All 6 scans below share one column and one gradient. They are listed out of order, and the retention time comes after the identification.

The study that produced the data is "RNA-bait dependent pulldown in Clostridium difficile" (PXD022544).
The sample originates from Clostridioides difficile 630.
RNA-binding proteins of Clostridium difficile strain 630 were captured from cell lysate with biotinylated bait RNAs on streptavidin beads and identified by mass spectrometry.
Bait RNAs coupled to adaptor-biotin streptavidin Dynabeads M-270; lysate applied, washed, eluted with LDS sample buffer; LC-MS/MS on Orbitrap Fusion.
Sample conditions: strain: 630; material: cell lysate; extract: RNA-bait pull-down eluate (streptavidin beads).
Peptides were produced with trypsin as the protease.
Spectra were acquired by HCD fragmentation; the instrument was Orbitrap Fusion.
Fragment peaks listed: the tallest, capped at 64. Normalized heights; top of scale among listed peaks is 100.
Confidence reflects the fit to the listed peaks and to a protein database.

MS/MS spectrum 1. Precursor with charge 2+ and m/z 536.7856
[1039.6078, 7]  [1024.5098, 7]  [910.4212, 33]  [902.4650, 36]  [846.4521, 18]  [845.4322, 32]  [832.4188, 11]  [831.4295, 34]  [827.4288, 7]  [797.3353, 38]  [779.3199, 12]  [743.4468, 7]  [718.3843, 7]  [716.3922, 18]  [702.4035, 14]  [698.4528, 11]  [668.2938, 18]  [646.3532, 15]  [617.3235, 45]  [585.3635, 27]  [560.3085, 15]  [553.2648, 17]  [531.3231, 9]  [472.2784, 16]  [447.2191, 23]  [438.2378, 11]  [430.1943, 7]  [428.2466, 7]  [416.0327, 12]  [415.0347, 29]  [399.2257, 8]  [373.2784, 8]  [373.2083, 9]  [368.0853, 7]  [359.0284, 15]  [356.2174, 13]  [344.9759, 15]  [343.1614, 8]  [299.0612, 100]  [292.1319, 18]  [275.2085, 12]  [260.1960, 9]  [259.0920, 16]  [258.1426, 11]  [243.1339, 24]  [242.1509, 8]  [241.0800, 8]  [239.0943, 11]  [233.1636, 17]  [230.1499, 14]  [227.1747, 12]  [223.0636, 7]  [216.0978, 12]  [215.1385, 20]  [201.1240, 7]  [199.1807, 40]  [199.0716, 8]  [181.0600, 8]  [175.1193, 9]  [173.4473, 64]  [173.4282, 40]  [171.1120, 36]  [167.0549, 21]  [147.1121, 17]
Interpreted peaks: 147.1121 = y1, 171.1120 = b2, 242.1509 = b3, 258.1426 = y2-H2O, 343.1614 = internal ADVG, 399.2257 = internal IADV, 430.1943 = y4-NH3, 438.2378 = b5-H2O, 447.2191 = y4, 560.3085 = y5, 617.3235 = y6, 716.3922 = y7, 831.4295 = y8, 902.4650 = y9
Assignment: GIADVGLGNEK
Posterior probability: 0.99
Eluted at 24.7 min

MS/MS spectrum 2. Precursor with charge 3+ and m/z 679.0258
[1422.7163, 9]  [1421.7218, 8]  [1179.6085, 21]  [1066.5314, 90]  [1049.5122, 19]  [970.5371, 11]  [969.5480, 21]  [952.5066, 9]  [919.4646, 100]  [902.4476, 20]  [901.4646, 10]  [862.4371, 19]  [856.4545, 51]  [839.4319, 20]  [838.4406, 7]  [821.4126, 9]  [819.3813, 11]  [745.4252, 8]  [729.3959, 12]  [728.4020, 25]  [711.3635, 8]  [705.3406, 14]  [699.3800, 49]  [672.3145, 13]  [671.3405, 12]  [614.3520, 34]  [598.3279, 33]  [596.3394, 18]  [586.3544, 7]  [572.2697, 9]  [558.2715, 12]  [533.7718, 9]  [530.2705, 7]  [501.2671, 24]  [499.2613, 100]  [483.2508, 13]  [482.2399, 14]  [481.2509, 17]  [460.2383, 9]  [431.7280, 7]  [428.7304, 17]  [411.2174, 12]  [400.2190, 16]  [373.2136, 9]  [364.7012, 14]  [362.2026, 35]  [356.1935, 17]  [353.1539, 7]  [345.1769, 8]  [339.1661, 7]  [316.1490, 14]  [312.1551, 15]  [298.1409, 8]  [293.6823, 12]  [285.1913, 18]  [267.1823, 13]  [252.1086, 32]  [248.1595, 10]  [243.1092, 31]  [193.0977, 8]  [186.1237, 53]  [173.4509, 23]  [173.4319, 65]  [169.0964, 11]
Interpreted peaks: 169.0964 = b2-NH3, 186.1237 = b2, 243.1092 = internal NQ, 248.1595 = y2, 252.1086 = internal HN, 267.1823 = b3-H2O, 285.1913 = b3, 298.1409 = internal VDT-H2O, 316.1490 = internal VDT, 345.1769 = y3-NH3, 356.1935 = b7-NH3(2+), 362.2026 = y3, 364.7012 = b7(2+), 400.2190 = b4, 428.7304 = b8(2+), 431.7280 = y7(2+), 460.2383 = y8(2+), 481.2509 = y4-H2O, 482.2399 = y4-NH3, 483.2508 = b5-H2O, 499.2613 = y4, 501.2671 = b5, 533.7718 = y9(2+), 586.3544 = a6, 596.3394 = b6-H2O, 598.3279 = y5, 614.3520 = b6, 699.3800 = y6, 711.3635 = y12(2+), 728.4020 = b7, 838.4406 = b8-H2O, 839.4319 = b8-NH3, 856.4545 = b8, 862.4371 = y7, 901.4646 = y8-H2O, 902.4476 = y8-NH3, 919.4646 = y8, 952.5066 = b9-NH3, 969.5480 = b9, 1049.5122 = y9-NH3, 1066.5314 = y9, 1179.6085 = y10, 1421.7218 = y12, 1422.7163 = y12+i
Assignment: GKVDTINQLFGYTVHNTK
Posterior probability: 0.99
Eluted at 29.1 min

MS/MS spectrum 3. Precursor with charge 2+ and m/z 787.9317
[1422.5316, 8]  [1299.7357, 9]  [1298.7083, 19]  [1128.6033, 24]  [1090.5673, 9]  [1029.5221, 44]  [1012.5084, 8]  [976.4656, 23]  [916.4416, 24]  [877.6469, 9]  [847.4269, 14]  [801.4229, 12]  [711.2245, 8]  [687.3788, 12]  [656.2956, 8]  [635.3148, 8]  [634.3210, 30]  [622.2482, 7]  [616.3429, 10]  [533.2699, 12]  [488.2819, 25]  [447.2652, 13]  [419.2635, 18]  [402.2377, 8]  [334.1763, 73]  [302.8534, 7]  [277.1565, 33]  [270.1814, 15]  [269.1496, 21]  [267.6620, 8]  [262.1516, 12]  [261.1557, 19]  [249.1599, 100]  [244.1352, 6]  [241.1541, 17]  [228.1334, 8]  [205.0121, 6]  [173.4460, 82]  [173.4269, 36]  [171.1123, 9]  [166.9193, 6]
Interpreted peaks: 171.1123 = internal IG, 228.1334 = internal NI, 249.1599 = a2, 261.1557 = y2, 270.1814 = internal GLV, 277.1565 = b2, 334.1763 = b3, 419.2635 = a4, 447.2652 = b4, 488.2819 = y4, 616.3429 = y5, 687.3788 = y6, 801.4229 = y7, 916.4416 = y8, 1012.5084 = y9-NH3, 1128.6033 = y10, 1298.7083 = y12
Assignment: YIGLVLDNAQNINK
Posterior probability: 0.99
Eluted at 30.5 min

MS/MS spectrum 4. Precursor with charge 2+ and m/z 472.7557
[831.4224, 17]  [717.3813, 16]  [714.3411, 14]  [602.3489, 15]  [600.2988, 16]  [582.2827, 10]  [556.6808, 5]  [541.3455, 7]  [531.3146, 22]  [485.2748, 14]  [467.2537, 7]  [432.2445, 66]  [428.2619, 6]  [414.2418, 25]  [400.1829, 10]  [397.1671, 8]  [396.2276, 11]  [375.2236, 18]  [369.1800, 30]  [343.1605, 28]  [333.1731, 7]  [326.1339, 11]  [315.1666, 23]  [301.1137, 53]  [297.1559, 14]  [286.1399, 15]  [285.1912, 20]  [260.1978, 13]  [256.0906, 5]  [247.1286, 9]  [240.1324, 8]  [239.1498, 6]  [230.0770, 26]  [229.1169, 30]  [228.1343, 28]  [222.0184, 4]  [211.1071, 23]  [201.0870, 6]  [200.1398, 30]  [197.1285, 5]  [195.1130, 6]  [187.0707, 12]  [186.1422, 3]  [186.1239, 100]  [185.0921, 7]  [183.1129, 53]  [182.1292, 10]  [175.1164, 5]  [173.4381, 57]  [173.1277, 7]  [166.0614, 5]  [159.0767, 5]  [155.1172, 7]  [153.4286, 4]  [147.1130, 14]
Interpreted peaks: 200.1398 = a2, 211.1071 = b2-NH3, 228.1343 = b2, 229.1169 = y2-H2O, 247.1286 = y2, 285.1912 = internal VGK, 286.1399 = internal DAV, 301.1137 = internal NDA, 315.1666 = a3, 326.1339 = b3-NH3, 343.1605 = b3, 375.2236 = y3, 397.1671 = b4-NH3, 400.1829 = internal NDAV, 432.2445 = y4, 531.3146 = y5, 602.3489 = y6, 717.3813 = y7, 831.4224 = y8
Assignment: INDAVGKEV
Posterior probability: 0.99
Eluted at 21.0 min

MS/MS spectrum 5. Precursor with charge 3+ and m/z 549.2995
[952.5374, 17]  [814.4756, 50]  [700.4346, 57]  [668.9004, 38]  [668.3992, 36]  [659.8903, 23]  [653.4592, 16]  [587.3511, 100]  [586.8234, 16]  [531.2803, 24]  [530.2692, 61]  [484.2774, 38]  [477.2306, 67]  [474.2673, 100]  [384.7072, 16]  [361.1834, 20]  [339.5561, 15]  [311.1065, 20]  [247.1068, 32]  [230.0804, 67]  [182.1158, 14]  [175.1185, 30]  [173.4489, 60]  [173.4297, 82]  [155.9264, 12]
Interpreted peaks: 175.1185 = y1, 247.1068 = b2-CH4SO, 311.1065 = b2, 361.1834 = y3, 474.2673 = y4, 530.2692 = b8(2+), 586.8234 = b9(2+), 587.3511 = y5, 659.8903 = y11-NH3(2+), 668.3992 = y11(2+), 668.9004 = y11(2+)+i, 700.4346 = y6, 814.4756 = y7
Assignment: YM[Oxidation]KKQHNLLIGER
Posterior probability: 0.99
Eluted at 18.7 min

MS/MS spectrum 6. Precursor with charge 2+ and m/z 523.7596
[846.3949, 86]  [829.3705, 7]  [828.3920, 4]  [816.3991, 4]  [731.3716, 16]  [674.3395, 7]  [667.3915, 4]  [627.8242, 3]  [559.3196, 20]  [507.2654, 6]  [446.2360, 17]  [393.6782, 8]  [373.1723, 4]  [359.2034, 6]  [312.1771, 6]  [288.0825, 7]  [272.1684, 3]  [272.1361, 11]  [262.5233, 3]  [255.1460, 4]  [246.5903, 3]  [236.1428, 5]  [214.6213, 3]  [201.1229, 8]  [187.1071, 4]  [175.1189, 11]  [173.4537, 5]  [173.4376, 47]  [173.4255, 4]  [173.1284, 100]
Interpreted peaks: 173.1284 = a2, 175.1189 = y1, 201.1229 = b2, 255.1460 = y2-NH3, 272.1684 = y2, 288.0825 = internal DGD, 359.2034 = y3, 373.1723 = b4, 446.2360 = y4, 559.3196 = y5, 731.3716 = y7, 828.3920 = y8-H2O, 829.3705 = y8-NH3, 846.3949 = y8
Assignment: SIDGDISSPR
Posterior probability: 0.99
Eluted at 20.7 min